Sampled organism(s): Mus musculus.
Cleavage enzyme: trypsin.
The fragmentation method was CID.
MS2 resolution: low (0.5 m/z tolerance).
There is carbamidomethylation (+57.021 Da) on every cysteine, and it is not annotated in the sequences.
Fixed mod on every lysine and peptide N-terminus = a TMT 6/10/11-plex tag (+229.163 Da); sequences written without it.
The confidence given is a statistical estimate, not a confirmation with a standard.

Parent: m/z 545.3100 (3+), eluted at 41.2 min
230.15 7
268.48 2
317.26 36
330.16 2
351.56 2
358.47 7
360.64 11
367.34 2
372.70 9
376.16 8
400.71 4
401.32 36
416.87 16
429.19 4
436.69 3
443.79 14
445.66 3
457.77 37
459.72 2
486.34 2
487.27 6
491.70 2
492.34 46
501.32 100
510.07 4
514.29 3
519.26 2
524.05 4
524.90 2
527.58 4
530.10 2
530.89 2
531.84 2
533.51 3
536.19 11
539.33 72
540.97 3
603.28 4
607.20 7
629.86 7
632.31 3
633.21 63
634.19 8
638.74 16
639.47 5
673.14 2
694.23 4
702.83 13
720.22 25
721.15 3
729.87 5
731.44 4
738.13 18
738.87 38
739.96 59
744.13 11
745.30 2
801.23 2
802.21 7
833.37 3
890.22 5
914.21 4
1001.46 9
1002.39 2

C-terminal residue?
It is lysine (K).

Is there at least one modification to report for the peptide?
No modifications to list.

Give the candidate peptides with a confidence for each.
LTYHGLSPCK - 99%

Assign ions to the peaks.
317.26 y3^2; 360.64 y4^2; 372.70 b4^2; 376.16 y1; 401.32 b5^2; 416.87 y5^2; 445.66 y6^2; 457.77 b6^2; 492.34 b7-H2O^2; 501.32 b7^2; 514.29 y7^2; 536.19 y2; 539.33 parent-H2O^3; 607.20 b3; 629.86 b9^2; 633.21 y3; 634.19 y3+i; 720.22 y4; 721.15 y4+i; 833.37 y5; 1001.46 b7; 1002.39 b7+i

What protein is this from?
E3 ubiquitin-protein ligase RNF14 (Rnf14, Q9JI90), residues 343 to 352.

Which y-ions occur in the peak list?
y1, y2, y3, y4, y5, y6 and y7.